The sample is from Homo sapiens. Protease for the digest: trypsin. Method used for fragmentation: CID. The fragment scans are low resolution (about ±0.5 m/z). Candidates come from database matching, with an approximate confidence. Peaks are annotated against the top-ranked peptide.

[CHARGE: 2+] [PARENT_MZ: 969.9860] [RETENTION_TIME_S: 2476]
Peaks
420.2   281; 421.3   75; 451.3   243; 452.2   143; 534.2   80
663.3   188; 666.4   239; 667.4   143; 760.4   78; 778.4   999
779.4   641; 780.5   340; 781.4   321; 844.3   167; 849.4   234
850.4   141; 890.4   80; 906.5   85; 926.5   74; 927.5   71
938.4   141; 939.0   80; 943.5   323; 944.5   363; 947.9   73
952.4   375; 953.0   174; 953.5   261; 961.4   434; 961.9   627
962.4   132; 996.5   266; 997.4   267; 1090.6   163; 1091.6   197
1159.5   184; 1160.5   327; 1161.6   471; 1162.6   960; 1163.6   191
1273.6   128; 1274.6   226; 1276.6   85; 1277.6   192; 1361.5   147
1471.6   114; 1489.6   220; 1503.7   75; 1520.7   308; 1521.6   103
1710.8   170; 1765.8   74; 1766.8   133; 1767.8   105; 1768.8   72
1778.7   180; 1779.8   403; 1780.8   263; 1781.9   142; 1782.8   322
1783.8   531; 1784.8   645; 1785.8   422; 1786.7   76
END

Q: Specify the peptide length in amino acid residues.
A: It has 11 residues.

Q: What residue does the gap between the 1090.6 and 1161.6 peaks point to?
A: A residue mass of 71.0, that of alanine (A), matches the observed gap of 71.0.

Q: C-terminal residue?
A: That is lysine (K).

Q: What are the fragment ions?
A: y1 +K(tmtpro) (451.3); y3 +SQ (666.4); y4 +N (780.5); y5 +Y (943.5); y6 +F (1090.6); y7 +A (1161.6); y8 +D (1276.6); b1 +(tmtpro)-D (420.2); b2 +N (534.2); b3 +E (663.3); b4 +D (778.4); b5 +A (849.4); b6 +F (996.5); b7 +Y (1159.5); b8 +N (1273.6); y5-NH3 (926.5); b10-NH3 (1471.6); precursor-H2O++ (961.4); precursor-NH3++ (961.9); b1 iso1 (421.3); b4 iso1 (779.4); b5 iso1 (850.4)

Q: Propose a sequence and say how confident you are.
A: (tmtpro)-DNEDAFYNSQK(tmtpro)
Probability correct: 0.99
Other possibilities: none